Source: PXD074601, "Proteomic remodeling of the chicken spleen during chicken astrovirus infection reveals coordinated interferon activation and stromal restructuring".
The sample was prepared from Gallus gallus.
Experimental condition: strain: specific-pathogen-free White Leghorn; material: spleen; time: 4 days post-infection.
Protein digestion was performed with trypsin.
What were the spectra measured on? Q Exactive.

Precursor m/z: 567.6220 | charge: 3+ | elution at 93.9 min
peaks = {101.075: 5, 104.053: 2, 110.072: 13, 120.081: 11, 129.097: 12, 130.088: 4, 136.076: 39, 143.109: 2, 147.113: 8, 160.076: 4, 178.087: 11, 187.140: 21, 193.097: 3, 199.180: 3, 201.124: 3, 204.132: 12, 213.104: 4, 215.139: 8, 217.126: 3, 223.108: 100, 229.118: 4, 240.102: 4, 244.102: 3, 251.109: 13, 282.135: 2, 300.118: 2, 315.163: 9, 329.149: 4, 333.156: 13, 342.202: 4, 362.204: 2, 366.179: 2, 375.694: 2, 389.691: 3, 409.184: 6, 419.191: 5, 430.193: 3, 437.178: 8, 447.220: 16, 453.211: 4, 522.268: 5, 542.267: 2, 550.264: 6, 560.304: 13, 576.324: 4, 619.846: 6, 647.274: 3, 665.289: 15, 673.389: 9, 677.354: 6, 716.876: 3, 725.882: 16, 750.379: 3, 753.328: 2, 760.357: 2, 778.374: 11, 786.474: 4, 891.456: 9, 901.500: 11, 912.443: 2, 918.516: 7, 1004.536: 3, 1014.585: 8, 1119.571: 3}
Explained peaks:
imm H: 110.072
y1-NH3: 130.088
imm Y: 136.076
y1: 147.113
int. LD-CO: 201.124
y2: 204.132
a2: 223.108
int. LD: 229.118
int. PDS: 300.118
y3-NH3: 315.163
int. LDI: 342.202
int. HLD: 366.179
y4-NH3: 430.193
int. PDSH: 437.178
y4: 447.220
int. DSHL: 453.211
int. PDSHL: 550.264
y5: 560.304
y10++: 576.324
y11++: 619.846
int. PDSHLD: 665.289
y6: 673.389
y12++: 677.354
y13-H2O++: 716.876
y13++: 725.882
y7: 786.474
y8: 901.500
y9: 1014.585
Leading candidate: SYPDSHLDILIDQGK
Posterior probability: 99%
Other candidates: -
PTMs: none
Theoretical neutral mass: 1699.8417 Da
Precursor error: +1.4 ppm
Bond coverage: 12 of 14
From protein: S-formylglutathione hydrolase (ESD, A0A8V0XAV4)
Measured neutral mass: 1699.844 Da